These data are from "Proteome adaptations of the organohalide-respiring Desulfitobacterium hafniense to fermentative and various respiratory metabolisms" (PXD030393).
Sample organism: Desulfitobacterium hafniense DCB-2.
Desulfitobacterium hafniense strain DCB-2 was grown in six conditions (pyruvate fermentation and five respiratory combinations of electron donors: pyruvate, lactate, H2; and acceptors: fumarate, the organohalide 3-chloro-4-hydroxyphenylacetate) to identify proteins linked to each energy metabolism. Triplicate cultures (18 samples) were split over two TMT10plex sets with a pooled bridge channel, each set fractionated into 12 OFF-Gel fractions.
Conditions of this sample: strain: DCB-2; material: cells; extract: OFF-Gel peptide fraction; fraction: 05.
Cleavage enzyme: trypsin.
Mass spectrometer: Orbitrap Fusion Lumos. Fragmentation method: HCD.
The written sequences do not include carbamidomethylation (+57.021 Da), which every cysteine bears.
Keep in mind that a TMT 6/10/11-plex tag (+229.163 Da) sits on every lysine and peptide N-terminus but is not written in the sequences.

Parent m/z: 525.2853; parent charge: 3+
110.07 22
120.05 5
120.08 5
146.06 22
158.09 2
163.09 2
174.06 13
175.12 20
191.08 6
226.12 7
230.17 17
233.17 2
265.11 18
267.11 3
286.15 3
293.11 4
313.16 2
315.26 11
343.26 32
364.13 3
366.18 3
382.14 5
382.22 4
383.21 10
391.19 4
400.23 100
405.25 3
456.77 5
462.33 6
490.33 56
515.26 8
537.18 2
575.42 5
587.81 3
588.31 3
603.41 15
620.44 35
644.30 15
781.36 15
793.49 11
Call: IFIW(kyn)HEDPQR
Certainty: highly likely
Mods: oxidation to kynurenine on W4; Share of listed intensity explained: 77%; Backbone bonds with an ion: 8 of 9; Protein's organism: Desulfitobacterium hafniense; Precursor neutral mass: 1572.834 Da; Residues the ladder does not order: P8-Q9
Marked peaks: 110.07 is H immonium; 120.08 is F immonium; 158.09 is y1-NH3; 175.12 is y1; 226.12 is int PQ; 230.17 is cleaved tag; 267.11 is int HE; 286.15 is y2-NH3; 315.26 is a1; 343.26 is b1; 364.13 is int HED-H2O; 382.14 is int HED; 382.22 is y3-H2O; 383.21 is y3-NH3; 391.19 is y6^2+; 400.23 is y3; 456.77 is b5-H2O^2+; 462.33 is a2; 490.33 is b2; 515.26 is y4; 575.42 is a3; 587.81 is b7^2+; 588.31 is b7^2+ 13C; 603.41 is b3; 644.30 is y5; 781.36 is y6; 793.49 is b4